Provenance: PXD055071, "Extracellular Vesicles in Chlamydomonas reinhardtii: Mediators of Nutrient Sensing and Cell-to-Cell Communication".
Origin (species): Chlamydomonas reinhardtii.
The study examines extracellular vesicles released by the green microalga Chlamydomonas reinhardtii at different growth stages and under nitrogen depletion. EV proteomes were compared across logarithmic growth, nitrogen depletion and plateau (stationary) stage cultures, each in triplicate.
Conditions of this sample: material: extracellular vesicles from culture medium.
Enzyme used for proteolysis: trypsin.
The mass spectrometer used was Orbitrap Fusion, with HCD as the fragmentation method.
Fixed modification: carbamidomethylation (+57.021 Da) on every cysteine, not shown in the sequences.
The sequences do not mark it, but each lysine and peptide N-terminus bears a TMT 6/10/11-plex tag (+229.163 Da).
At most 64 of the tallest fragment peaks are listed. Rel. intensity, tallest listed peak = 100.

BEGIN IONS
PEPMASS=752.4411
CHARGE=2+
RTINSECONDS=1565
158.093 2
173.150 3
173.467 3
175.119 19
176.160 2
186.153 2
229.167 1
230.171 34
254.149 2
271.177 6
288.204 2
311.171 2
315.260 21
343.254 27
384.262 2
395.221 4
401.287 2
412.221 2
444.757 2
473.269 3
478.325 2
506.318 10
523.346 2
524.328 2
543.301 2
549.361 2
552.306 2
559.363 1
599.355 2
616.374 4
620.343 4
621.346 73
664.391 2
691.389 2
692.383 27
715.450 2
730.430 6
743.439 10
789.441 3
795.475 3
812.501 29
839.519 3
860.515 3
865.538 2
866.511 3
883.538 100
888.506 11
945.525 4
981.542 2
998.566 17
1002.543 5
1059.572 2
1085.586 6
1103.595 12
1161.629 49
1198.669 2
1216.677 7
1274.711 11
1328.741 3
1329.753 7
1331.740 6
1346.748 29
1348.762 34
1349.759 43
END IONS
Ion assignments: [(175.119, "y(1)"), (288.204, "y(2)"), (401.287, "y(3)"), (559.363, "y(5)"), (616.374, "y(6)"), (715.450, "y(7)"), (812.501, "y(8)"), (883.538, "y(9)"), (998.566, "y(10)"), (1161.629, "y(11)"), (343.254, "b(1)"), (506.318, "b(2)"), (621.346, "b(3)"), (692.383, "b(4)"), (789.441, "b(5)"), (888.506, "b(6)"), (945.525, "b(7)"), (1002.543, "b(8)"), (1103.595, "b(9)"), (1216.677, "b(10)"), (1329.753, "b(11)"), (158.093, "y(1)-NH3"), (271.177, "y(2)-NH3"), (384.262, "y(3)-NH3"), (599.355, "y(6)-NH3"), (795.475, "y(8)-NH3"), (866.511, "y(9)-NH3"), (981.542, "y(10)-NH3"), (1085.586, "b(9)-H2O"), (1198.669, "b(10)-H2O"), (315.260, "a(1)"), (478.325, "a(2)"), (664.391, "a(4)"), (860.515, "a(6)"), (743.439, "precursor-H2O++"), (254.149, "int PVG"), (311.171, "int PVGG"), (412.221, "int PVGGT"), (230.171, "tag ion")]
Peptide matches:
#1 IYDAPVGGTLLR [near certain]
Modifications: only the fixed ones | Calculated mass: 1502.8660 Da | Explained intensity: 75% | Order taken from the database: none